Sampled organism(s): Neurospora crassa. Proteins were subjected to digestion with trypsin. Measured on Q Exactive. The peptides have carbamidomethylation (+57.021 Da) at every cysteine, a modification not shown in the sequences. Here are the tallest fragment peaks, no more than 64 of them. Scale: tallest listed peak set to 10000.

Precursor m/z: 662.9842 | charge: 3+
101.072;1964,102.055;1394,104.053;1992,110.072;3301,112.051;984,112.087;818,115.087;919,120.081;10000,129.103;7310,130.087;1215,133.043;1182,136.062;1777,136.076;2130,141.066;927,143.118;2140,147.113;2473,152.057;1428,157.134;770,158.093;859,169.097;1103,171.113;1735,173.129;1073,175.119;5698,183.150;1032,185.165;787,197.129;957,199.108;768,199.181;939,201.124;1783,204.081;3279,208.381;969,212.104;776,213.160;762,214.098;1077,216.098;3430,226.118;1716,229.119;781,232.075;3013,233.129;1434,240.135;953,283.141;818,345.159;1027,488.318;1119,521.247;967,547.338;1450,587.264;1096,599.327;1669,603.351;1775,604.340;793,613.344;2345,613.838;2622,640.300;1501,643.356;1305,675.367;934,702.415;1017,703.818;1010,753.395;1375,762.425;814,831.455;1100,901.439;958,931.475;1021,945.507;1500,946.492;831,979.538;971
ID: KEDTLAMAAAY[Phospho]VAGRDPK
Reliability: 0.55
Precursor neutral mass: 1985.931 Da
Peak identities: E immonium = 102.055; M immonium = 104.053; R-NH3 immonium = 112.087; y1-H2O = 129.103; y1-NH3 = 130.087; Y immonium = 136.076; y1 = 147.113; b2-H2O = 240.135; y6 = 643.356